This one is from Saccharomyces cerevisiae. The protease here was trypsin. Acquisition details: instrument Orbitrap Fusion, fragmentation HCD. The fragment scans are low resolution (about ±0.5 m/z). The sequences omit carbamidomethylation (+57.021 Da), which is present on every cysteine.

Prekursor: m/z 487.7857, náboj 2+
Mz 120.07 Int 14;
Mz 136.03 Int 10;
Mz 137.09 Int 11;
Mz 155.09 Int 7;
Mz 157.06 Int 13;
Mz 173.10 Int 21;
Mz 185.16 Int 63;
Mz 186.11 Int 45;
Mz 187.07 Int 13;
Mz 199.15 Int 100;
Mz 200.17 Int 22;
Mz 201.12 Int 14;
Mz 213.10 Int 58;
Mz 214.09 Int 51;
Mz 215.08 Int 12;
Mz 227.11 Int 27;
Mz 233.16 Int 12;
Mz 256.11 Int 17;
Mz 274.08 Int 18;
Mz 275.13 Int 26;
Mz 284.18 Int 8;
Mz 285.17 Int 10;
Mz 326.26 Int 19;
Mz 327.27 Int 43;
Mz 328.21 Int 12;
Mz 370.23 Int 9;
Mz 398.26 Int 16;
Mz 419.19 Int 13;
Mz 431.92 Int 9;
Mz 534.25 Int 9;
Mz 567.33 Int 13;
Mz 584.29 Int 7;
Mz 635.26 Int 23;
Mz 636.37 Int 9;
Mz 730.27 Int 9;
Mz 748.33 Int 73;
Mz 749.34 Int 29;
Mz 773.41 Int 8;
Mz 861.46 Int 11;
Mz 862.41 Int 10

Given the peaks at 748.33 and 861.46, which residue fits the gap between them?
The residue matching the gap of 113.13 is leucine or isoleucine (L/I), residue mass 113.08.

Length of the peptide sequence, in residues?
8 amino acid residues.

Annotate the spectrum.
y1 (155.09) | y2 (256.11) | y3 (419.19) | y4 (534.25) | y5 (635.26) | y6 (748.33) | y7 (861.46) | b2 (227.11) | y1-H2O (137.09) | a2 (199.15) | imm Y (136.03) | y5 isotope (636.37) | y6 isotope (749.34)

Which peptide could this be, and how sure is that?
LILTDYTK[Label:13C(6)15N(2)]
Assignment confidence: 99%

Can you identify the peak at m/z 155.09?
The peak at m/z 155.09 comes from y1, that is, the last residue (K), charge 1+.

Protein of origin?
Nucleolar pre-ribosomal-associated protein 1 (URB1, P34241), residues 109 to 116.